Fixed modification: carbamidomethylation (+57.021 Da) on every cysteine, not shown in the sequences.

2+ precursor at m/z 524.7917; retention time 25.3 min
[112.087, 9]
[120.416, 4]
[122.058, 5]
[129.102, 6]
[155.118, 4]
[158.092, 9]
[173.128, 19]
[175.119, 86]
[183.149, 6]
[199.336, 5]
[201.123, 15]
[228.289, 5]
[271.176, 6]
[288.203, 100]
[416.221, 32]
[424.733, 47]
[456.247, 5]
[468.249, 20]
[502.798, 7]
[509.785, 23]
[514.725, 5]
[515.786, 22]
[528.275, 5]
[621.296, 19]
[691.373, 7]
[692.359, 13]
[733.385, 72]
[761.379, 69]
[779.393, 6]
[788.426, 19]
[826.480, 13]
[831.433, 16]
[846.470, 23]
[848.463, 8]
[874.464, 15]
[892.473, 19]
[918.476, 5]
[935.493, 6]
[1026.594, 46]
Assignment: LSPLAQELR with a sodium ion in place of a proton (+21.982 Da); the site is not settled
Match confidence: 0.90
Taxon: Bos taurus
Fragment annotation: y2 = 288.203; y1 = 175.119; a7 = 733.385; b7 = 761.379; y7(2+) = 424.733; y7-17(2+) = 416.221; a8 = 846.470; parent-18(2+) = 515.786; y8(2+) = 468.249; y5-17 = 621.296; a2 = 173.128; y7-17 = 831.433; b2 = 201.123; b8 = 874.464; y1-17 = 158.092; imm. R-17 = 112.087; y7 = 848.463; y8 = 935.493; y2-17 = 271.176

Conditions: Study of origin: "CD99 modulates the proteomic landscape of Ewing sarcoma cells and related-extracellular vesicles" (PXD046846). The sample was sourced from Homo sapiens. Sample conditions: strain: TC-71; material: extracellular vesicles from cell culture medium; health: Ewing sarcoma; medium: IMDM with 10% vesicle-depleted fetal bovine serum; time: 24 h conditioning; extract: RIPA lysate, tryptic digest. The proteins had been digested by trypsin. What were the spectra measured on? Q Exactive.